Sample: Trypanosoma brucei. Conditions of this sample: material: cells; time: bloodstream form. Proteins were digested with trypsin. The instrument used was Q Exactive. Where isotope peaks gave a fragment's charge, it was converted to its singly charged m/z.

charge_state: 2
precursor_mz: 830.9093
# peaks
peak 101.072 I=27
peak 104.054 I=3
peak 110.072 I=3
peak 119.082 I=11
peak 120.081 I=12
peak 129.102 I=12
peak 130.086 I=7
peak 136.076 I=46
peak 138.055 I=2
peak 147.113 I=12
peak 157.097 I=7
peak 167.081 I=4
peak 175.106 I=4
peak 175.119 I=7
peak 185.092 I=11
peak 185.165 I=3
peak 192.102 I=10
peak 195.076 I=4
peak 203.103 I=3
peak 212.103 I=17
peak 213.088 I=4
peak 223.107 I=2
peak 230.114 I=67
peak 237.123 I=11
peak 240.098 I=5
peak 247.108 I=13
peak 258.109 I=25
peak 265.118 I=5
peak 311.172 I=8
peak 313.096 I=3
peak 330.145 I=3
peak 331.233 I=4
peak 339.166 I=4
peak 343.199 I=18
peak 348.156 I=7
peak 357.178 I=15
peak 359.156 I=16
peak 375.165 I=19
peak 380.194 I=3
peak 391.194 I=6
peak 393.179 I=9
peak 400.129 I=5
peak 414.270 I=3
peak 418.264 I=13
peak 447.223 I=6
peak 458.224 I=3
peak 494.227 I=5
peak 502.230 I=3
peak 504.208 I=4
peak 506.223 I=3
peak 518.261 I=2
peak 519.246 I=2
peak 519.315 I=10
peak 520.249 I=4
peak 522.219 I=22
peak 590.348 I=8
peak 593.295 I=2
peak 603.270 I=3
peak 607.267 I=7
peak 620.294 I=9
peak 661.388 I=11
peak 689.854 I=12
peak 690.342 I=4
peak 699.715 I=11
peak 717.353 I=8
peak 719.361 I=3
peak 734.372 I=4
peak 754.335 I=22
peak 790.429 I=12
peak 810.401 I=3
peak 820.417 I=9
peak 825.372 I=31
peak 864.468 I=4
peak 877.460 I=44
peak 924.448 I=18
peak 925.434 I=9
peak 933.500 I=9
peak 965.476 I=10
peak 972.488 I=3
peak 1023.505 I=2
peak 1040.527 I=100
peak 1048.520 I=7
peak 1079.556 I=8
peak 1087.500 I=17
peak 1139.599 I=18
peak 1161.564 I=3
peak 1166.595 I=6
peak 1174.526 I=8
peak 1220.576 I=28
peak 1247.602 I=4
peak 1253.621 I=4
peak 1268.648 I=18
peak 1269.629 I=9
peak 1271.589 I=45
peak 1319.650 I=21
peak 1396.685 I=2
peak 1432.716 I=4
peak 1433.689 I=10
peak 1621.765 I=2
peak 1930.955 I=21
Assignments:
mz,ion
147.113,y1 +K
331.233,y3 +AL
418.264,y4 +S
519.315,y5 +T
590.348,y6 +A
661.388,y7 +A
790.429,y8 +E
877.460,y9 +S
1040.527,y10 +Y
1139.599,y11 +V
1268.648,y12 +E
1396.685,y13 +Q
265.118,b2 +YT
393.179,b3 +Q
522.219,b4 +E
129.102,y1-H2O
130.086,y1-NH3
1023.505,y10-NH3
689.854,y13-H2O(2+)
690.342,y13-NH3(2+)
247.108,b2-H2O
375.165,b3-H2O
504.208,b4-H2O
603.270,b5-H2O
237.123,a2
494.227,a4
339.166,internal QEV-H2O
357.178,internal QEV
359.156,internal TQE
458.224,internal TQEV
101.072,imm(Q)
136.076,imm(Y)
Candidate: YTQEVYSEAATSALK
ID confidence: very strong
Other candidates: none found
Mods: none; Calculated mass: 1659.7992 Da; Mass error: +2.9 ppm; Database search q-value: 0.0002; Protein match: glutamate--tRNA ligase (Tb06.26G9.450, Q587C5); Protein's organism: Trypanosoma brucei; Observed mass: 1659.804 Da; Order taken from the database: Y1-T2, A13-L14